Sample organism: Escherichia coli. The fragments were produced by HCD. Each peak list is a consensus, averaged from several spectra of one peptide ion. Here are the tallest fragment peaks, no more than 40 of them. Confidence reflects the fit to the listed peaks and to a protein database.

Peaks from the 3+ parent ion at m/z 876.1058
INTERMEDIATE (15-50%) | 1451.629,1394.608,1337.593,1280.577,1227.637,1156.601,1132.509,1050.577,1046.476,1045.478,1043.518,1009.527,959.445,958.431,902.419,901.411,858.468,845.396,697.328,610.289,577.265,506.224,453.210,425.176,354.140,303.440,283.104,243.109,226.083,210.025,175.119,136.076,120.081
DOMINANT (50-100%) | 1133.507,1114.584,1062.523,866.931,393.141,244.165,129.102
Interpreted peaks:
* 244.165 = y2
* 1114.584 = y10
* 1043.518 = y19^2
* 243.109 = b2
* 129.102 = y1-H2O
* 1050.577 = y10-CH4SO
* 226.083 = b2-NH3
* 283.104 = b3-NH3
* 354.140 = b4-NH3
* 425.176 = b5-NH3
Candidate: QNGAAVNAEDVDSLKPGDEIM[Oxidation]VLPK 0.60 / none of these 0.40